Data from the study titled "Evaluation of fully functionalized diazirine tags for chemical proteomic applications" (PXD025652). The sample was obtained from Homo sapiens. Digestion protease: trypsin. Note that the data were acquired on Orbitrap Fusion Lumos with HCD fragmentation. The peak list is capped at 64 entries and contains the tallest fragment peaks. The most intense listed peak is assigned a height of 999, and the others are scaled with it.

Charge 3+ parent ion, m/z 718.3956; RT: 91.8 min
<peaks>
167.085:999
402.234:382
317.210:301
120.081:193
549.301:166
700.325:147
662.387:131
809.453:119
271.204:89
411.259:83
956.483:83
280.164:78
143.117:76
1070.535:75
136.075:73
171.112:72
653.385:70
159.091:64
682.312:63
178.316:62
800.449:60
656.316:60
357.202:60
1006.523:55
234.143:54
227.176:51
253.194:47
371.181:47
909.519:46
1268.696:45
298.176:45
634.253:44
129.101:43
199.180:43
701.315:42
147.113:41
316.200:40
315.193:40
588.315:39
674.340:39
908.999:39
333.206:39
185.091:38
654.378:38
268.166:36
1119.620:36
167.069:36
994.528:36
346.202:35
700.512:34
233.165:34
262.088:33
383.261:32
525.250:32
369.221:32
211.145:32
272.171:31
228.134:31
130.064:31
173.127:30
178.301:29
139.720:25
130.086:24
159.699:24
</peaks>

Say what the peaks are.
m/z 147.11: y1 +K
m/z 234.14: y2 +S
m/z 402.23: y4 +PA
m/z 549.30: y5 +F
m/z 662.39: y6 +L
m/z 809.45: y7 +F
m/z 956.48: y8 +M[+15.9949]
m/z 1070.54: y9 +N
m/z 171.11: b2 +VA
m/z 268.17: b3 +P
m/z 129.10: y1-H2O
m/z 130.09: y1-NH3
m/z 1119.62: y10-CH4SO
m/z 143.12: a2
m/z 280.16: int(PSI-H2O)
m/z 298.18: int(PSI)
m/z 411.26: int(PSIL)
m/z 653.39: int(PSILIE)
m/z 120.08: immonium F

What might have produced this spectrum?
VAPSILIEFINM[+15.9949]FLFPASK
Estimated probability: 99%

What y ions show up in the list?
y1, y2, y4, y5, y6, y7, y8 and y9.

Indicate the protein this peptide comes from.
V-type proton ATPase 116 kDa subunit a 2 (ATP6V0A2, Q9Y487), residues 619 to 637.

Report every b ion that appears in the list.
b2 and b3.